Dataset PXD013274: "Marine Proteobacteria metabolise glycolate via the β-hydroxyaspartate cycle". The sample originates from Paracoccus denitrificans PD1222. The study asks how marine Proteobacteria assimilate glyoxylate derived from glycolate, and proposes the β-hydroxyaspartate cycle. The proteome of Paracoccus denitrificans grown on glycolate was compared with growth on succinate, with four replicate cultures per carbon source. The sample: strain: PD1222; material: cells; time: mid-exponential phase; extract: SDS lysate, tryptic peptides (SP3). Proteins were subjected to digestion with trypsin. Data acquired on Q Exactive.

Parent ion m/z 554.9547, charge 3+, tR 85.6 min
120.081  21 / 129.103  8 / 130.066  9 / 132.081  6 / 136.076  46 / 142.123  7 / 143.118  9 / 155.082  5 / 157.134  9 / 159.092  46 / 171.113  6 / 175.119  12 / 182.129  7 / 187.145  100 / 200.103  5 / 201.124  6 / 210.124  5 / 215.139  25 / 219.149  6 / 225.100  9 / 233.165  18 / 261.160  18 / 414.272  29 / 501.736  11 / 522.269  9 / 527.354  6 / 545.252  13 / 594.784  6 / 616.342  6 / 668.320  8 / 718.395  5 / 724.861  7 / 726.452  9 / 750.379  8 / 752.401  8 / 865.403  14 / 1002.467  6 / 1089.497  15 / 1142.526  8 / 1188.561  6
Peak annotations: y1 = 175.119; y4 = 522.269; y6 = 750.379; y7 = 865.403; y8 = 1002.467; y8^2 = 501.736; y9 = 1089.497; y9^2 = 545.252; y10 = 1188.561; y10^2 = 594.784; y11^2 = 668.320; y12^2 = 724.861; b2 = 215.139; a2 = 187.145; SH internal = 225.100; IF-CO internal = 233.165; IF internal = 261.160; Imm-F = 120.081
Candidate: TIIFVSHDLDEAFR
P(correct): 99%
Mods: none | Calculated mass: 1661.8413 Da | Error: +0.6 ppm | Bonds covered: 9 of 13 | Organism: Paracoccus denitrificans
Another precursor seems to contribute: VAAQHSQDYAAWYAQIPGLK, 4+, precursor 555.03. Ions: b2 = 171.113; y4 = 414.272; y5 = 527.354; y7 = 726.452; b11 = 1142.526